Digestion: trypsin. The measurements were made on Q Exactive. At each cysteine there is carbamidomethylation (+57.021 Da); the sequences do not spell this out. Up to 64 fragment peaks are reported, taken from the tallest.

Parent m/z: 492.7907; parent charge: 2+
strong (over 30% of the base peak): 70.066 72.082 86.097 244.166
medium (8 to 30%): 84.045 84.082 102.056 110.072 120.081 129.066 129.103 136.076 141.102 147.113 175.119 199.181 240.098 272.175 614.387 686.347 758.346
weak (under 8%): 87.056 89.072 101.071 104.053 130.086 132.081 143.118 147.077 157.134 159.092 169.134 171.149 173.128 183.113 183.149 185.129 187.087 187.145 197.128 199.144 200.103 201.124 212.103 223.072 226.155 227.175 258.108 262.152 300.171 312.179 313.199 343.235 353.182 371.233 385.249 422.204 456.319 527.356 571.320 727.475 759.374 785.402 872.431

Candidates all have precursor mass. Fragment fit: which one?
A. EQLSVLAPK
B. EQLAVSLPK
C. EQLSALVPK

Option C. Ion types: b and y; matched: 6 for A, 6 for B and 8 for C.

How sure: 0.99
Assigned peaks:
- 70.066: imm. P
- 72.082: imm. V
- 84.045: imm. E-H2O
- 84.082: imm. K-NH3
- 86.097: imm. L/I
- 101.071: imm. Q
- 102.056: a1
- 129.103: y1-H2O
- 130.086: y1-NH3
- 147.113: y1
- 157.134: AL-CO internal
- 169.134: VP-CO internal
- 173.128: LS-CO internal
- 183.113: LS-H2O internal
- 185.129: AL internal
- 197.128: VP internal
- 201.124: LS internal
- 226.155: y2-H2O
- 240.098: b2-H2O
- 244.166: y2
- 258.108: b2
- 343.235: y3
- 353.182: b3-H2O
- 456.319: y4
- 527.356: y5
- 614.387: y6
- 727.475: y7